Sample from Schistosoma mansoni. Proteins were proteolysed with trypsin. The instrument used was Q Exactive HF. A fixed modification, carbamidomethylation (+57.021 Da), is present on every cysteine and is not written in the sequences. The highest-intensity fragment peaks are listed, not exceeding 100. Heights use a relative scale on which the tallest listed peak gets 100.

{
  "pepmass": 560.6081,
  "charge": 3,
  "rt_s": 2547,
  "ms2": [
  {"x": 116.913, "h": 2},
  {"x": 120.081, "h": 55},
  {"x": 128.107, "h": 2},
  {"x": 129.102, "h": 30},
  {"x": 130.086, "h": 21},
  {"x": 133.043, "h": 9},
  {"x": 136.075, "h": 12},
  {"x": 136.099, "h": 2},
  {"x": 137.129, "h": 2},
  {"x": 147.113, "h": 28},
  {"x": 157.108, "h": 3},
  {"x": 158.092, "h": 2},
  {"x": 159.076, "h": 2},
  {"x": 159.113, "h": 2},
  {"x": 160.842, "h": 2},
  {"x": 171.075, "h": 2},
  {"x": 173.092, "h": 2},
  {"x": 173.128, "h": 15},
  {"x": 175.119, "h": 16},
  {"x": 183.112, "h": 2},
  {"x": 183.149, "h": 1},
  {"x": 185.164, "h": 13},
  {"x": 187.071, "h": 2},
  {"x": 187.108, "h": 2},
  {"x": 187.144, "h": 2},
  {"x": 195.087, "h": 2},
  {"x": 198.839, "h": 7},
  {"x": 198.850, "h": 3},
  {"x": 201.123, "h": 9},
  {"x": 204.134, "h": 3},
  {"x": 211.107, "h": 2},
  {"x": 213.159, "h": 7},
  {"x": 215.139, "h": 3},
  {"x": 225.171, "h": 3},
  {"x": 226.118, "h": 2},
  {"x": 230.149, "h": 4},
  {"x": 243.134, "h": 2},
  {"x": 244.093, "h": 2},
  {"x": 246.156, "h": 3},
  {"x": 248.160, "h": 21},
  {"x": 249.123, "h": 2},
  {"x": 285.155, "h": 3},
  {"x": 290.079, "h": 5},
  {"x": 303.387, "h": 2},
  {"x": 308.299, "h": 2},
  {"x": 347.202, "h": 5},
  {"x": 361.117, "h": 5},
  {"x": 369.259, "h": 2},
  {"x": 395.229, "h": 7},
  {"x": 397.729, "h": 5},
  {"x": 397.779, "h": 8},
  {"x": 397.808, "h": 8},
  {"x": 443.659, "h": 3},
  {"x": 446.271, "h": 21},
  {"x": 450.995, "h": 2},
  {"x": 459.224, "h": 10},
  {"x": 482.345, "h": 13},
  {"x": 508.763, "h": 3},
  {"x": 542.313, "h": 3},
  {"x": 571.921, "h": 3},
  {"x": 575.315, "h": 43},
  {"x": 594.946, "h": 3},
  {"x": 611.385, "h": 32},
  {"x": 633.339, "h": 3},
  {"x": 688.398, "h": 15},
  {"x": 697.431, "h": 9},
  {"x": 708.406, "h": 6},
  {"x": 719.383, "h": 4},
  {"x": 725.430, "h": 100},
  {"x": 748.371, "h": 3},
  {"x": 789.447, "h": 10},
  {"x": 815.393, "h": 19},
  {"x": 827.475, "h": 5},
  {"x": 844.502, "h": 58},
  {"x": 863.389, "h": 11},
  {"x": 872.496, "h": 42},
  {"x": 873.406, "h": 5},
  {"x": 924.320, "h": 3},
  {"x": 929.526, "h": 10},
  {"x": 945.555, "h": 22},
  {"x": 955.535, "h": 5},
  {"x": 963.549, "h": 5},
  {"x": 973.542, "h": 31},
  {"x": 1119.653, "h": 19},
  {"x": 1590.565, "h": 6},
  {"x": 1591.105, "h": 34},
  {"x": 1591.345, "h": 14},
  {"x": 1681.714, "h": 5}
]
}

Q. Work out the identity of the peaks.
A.
175.119 y1 +R
246.156 y2 +A
347.202 y3 +T
446.271 y4 +V
575.315 y5 +E
688.398 y6 +L
789.447 y7 +T
395.229 y7²⁺
213.159 b2 +IV
157.108 y1-H2O
158.092 y1-NH3
185.164 a2
133.043 imm C(cam)

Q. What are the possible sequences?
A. IVCEATGCTLEVTAR
Probability: 99%
Competing matches: none
Apparently also in the isolation window: RLVLENFTK, charge 2, m/z 560.33; its peaks: y1 147.113, y2 248.160, b3 369.259, b4 482.345, b5 611.385, b6 725.430, b7 872.496, y8 963.549, b8 973.542